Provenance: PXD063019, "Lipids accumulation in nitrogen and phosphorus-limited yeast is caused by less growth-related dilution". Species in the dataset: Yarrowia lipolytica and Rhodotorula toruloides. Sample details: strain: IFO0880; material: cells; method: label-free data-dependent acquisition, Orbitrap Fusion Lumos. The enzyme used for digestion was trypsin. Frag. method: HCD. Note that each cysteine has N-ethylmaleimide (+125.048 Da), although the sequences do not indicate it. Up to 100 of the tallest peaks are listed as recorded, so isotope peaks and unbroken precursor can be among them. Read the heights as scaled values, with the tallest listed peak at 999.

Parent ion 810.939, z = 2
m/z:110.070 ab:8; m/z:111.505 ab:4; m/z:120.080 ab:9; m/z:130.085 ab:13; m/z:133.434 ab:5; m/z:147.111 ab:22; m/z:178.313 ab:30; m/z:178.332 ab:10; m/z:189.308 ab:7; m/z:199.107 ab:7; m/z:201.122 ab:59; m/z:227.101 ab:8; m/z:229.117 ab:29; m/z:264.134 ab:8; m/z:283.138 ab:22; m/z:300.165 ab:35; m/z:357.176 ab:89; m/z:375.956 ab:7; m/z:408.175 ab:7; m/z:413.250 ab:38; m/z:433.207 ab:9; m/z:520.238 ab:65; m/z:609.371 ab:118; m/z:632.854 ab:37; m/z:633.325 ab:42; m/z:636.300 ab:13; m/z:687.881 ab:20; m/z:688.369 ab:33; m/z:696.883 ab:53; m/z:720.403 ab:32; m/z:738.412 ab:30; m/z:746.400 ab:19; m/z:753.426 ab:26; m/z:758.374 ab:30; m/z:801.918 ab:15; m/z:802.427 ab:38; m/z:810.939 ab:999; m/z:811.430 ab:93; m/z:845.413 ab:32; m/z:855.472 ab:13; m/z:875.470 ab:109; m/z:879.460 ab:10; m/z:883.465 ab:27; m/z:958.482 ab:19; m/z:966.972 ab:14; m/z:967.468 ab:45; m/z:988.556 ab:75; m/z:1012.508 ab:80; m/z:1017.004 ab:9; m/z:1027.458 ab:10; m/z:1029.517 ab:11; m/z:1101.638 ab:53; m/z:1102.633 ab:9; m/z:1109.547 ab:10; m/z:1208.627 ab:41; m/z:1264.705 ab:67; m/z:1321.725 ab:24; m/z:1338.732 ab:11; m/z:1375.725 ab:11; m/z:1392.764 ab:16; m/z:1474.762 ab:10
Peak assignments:
810.939,precursor(2+)
609.371,y5
875.470,y7
357.176,b3
1012.508,b8
988.556,y8
1264.705,y10
520.238,b4
201.122,a2
1101.638,y9
696.883,y11(2+)
633.325,b5
1208.627,b10
413.250,y3
802.427,precursor-NH3(2+)
632.854,y10(2+)
300.165,y2
688.369,y11-NH3(2+)
720.403,y6-H2O
738.412,y6
229.117,b2
883.465,b7
753.426,y12(2+)
283.138,y2-NH3
147.111,y1
687.881,y11-H2O(2+)
746.400,b6
1392.764,y11
130.085,y1-NH3
855.472,a7
1375.725,y11-NH3
1474.762,b12
1102.633,y9 isotope
227.101,internal-EP
110.070,immonium H
199.107,internal-EP-CO
Possible identities:
1. DIQYLLHEPVLH(+15.99)K: fairly confident
Modifications: oxidation on H12 | Elemental formula: C75H117N19O21 | Theoretical neutral mass: 1619.8671 Da | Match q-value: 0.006 | Observed mass: 1619.863 Da | Order taken from the database: P9-V10